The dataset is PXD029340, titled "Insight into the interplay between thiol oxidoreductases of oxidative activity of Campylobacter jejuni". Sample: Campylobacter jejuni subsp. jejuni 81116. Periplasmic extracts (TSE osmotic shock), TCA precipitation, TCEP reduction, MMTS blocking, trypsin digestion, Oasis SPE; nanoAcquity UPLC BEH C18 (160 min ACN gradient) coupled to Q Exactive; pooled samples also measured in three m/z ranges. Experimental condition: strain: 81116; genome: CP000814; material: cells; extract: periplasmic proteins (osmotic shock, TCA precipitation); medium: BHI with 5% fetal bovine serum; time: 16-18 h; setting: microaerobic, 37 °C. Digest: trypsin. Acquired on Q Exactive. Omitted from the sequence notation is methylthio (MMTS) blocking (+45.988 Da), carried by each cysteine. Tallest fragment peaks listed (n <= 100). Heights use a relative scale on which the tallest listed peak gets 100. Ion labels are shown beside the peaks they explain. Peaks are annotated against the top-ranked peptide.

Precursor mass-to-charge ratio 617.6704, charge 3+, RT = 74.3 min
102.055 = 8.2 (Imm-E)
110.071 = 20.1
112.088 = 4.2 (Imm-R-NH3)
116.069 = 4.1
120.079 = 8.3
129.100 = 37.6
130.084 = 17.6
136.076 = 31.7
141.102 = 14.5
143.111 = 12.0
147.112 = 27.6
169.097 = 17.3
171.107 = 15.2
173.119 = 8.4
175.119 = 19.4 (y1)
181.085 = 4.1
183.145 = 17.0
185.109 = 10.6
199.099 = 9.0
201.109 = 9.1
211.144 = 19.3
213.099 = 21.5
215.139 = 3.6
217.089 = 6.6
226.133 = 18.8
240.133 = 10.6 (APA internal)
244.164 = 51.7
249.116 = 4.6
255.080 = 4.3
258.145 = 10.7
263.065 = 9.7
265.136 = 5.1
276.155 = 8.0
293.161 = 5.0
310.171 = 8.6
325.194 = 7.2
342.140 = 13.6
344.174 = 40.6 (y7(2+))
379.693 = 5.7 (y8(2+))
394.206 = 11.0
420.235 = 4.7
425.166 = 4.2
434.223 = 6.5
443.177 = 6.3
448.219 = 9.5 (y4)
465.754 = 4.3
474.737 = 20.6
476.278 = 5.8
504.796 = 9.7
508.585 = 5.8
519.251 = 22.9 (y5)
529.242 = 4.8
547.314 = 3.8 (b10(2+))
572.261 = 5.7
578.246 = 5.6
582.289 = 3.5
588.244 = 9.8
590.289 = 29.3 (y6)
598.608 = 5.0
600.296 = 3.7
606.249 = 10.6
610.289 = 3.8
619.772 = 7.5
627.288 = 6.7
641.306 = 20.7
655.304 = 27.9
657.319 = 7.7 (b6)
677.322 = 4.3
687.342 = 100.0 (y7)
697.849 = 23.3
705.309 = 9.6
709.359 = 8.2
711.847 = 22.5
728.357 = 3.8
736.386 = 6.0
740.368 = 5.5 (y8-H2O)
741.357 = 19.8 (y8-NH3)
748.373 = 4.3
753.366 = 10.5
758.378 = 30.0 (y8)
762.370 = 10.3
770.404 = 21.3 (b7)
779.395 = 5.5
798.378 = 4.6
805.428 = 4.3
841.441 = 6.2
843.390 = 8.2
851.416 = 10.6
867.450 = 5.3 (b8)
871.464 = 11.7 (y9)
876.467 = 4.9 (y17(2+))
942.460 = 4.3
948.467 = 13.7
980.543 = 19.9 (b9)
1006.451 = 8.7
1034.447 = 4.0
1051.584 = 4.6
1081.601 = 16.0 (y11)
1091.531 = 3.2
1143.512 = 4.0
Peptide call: VAEDNKIPLIAPAATGDR (confidence 0.99)
PTMs: none
Molecular formula: C80H135N23O27
Calculated mass: 1849.9898 Da
Precursor mass error: -0.2 ppm
Backbone bonds with an ion: 11 of 17
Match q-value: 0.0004
Residues whose order the peaks leave open: A2-K6, T15-D17